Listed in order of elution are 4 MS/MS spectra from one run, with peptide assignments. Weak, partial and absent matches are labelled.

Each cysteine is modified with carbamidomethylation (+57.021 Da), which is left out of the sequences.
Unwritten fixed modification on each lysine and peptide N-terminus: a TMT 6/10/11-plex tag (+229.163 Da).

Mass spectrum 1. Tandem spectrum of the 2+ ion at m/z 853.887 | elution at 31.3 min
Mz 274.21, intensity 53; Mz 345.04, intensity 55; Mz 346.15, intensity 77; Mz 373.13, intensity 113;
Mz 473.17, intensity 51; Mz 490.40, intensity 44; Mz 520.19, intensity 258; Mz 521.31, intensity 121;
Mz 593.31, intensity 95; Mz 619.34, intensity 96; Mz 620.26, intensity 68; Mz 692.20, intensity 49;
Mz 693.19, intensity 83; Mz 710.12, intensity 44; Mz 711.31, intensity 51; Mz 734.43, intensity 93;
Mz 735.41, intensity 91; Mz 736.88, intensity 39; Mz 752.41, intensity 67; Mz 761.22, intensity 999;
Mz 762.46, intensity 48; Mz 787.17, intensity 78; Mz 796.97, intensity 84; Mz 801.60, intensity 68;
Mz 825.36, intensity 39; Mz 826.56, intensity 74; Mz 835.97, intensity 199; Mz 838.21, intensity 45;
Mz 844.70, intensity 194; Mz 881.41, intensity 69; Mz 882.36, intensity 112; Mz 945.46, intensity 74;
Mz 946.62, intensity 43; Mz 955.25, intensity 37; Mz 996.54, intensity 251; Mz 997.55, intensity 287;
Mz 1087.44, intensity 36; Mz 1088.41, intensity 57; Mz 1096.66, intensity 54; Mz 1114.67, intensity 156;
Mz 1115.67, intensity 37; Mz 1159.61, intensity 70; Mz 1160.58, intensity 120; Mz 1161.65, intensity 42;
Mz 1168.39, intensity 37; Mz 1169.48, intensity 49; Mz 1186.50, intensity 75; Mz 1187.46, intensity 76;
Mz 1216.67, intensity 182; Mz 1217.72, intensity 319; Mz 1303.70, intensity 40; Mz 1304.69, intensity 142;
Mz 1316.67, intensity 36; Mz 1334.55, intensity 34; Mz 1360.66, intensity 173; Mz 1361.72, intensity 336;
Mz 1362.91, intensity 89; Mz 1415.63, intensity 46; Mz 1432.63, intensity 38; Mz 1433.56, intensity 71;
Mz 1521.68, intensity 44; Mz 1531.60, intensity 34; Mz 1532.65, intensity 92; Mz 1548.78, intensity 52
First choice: no confident match

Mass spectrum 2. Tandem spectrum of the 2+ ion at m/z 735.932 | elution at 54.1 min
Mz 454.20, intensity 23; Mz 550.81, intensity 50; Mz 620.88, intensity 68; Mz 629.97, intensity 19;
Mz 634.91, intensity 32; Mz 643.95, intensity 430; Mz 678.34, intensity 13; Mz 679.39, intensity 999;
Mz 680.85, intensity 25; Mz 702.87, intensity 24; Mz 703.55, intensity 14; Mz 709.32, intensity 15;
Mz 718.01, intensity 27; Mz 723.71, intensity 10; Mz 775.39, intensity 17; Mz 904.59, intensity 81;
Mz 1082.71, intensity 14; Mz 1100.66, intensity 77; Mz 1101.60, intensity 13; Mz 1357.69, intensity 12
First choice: no confident match

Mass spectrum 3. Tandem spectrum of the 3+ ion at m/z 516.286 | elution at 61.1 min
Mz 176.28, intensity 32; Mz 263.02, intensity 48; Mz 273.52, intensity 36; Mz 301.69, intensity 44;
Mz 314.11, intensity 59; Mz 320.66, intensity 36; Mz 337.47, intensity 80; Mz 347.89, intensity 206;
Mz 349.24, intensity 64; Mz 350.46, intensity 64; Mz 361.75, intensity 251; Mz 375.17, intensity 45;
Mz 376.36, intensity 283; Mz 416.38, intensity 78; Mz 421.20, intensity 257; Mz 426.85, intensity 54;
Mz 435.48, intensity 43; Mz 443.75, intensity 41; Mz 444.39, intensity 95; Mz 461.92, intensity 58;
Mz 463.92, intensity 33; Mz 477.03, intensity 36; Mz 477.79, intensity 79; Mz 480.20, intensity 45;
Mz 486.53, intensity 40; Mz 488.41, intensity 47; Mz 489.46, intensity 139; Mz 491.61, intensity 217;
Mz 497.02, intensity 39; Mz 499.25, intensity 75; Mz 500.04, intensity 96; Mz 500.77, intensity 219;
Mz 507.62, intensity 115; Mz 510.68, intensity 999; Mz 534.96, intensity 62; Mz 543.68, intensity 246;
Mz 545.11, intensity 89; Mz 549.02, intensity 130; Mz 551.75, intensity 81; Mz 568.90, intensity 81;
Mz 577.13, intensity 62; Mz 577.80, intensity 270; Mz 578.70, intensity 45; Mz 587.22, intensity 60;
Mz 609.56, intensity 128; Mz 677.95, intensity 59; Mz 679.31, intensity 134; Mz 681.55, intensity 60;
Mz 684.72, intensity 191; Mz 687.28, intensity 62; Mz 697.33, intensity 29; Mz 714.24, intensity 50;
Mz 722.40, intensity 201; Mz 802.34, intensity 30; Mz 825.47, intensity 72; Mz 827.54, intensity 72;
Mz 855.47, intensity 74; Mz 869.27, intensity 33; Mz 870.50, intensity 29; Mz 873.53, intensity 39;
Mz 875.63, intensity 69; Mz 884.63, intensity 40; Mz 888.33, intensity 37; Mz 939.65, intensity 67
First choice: no reliable match

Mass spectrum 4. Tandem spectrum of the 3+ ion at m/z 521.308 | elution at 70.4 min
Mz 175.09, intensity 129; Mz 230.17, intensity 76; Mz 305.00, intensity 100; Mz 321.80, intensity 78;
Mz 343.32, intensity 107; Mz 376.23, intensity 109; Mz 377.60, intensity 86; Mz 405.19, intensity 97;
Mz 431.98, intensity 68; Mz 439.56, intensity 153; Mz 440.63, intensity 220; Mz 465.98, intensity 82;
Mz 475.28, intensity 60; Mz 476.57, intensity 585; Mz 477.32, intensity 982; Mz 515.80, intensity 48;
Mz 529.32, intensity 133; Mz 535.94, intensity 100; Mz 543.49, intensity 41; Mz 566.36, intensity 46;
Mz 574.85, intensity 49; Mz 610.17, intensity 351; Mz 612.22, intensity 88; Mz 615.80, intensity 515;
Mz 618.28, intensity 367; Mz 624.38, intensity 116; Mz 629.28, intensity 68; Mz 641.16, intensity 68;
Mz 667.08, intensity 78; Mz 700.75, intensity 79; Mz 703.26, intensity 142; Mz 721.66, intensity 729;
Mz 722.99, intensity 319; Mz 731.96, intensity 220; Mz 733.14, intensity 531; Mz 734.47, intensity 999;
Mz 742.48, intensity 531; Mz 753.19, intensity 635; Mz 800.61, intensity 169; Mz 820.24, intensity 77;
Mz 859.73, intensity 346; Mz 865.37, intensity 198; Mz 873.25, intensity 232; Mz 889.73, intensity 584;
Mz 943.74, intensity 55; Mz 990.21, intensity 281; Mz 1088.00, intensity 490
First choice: no confident match

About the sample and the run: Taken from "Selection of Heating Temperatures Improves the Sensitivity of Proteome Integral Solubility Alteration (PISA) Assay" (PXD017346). Sample source (organism): Homo sapiens. The study evaluates how the choice of heating temperatures affects the sensitivity of the proteome integral solubility alteration (PISA) thermal shift assay. Human cell line lysate was treated with a ligand (here 10 mM NAD) or control, heated at selected temperatures (52 and 54 °C), and the soluble fractions were compared by TMT-based quantitative proteomics. Sample details: material: cell line lysate. The enzyme used for digestion was trypsin. Spectra were recorded on Orbitrap Fusion using CID fragmentation. Fragment masses are of low resolution, good to about 0.5 m/z.